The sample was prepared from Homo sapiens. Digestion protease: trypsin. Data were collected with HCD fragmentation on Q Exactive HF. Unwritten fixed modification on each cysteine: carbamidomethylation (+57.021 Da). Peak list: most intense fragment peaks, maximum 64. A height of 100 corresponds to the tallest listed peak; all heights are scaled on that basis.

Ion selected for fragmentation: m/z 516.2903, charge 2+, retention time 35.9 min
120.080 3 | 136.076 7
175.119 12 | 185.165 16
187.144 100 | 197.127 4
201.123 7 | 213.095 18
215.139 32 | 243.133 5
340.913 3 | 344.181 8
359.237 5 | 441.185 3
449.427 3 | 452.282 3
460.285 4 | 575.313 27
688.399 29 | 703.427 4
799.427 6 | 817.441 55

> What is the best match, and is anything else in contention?
TLELSEALR
Reliability: 99%

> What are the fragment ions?
187.144,a2
817.441,y7
215.139,b2
688.399,y6
575.313,y5
175.119,y1
344.181,b3
201.123,internal LS
799.427,y7-H2O
359.237,y3
243.133,internal LE
197.127,b2-H2O

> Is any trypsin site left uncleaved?
No missed cleavages.

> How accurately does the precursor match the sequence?
Calculation gives m/z 516.2902, hence an error of +0.2 ppm.

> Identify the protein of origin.
Pericentrin (PCNT, O95613), residues 2754 to 2762.